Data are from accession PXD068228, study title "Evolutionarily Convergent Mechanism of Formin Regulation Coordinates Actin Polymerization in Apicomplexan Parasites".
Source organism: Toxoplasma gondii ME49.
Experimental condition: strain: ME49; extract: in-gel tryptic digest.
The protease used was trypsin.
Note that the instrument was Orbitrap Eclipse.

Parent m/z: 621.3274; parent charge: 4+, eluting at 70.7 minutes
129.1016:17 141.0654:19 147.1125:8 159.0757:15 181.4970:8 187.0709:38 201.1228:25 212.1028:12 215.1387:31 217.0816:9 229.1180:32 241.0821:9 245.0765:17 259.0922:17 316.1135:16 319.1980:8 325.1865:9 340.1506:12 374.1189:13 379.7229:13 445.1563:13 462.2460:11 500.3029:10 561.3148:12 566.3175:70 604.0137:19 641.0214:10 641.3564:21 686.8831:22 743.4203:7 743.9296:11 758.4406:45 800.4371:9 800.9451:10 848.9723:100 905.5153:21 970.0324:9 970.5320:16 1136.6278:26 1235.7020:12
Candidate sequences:
1) ADEEVELPNLHVSYKPQTITAK	99%
Modified residues: none
Share of listed intensity explained: 88%
Bonds covered: 14 of 21
Precursor neutral mass: 2481.280 Da
Residues whose order the peaks leave open: A1-D2, S13-K15, P16-I19, T20-A21
Fragment assignments:
129.1016	y1-H2O+
147.1125	y1+
159.0757	a2+
187.0709	b2+
201.1228	y2-NH3+
212.1028	internal PN
215.1387	internal TI
217.0816	internal DE-CO
229.1180	internal EV
241.0821	internal EE-H2O
245.0765	internal DE
259.0922	internal EE
316.1135	b3+
319.1980	y3+
325.1865	internal LPN
374.1189	internal DEE
379.7229	y7++
445.1563	b4+
462.2460	internal PNLH
561.3148	internal PNLHV
566.3175	y15+++
604.0137	y16+++
686.8831	y12++
743.4203	y13++
758.4406	y7+
800.4371	y14++
800.9451	y14++ iso1
848.9723	y15++
905.5153	y16++
970.0324	y17++
970.5320	y17++ iso1
1136.6278	y10+
1235.7020	y11+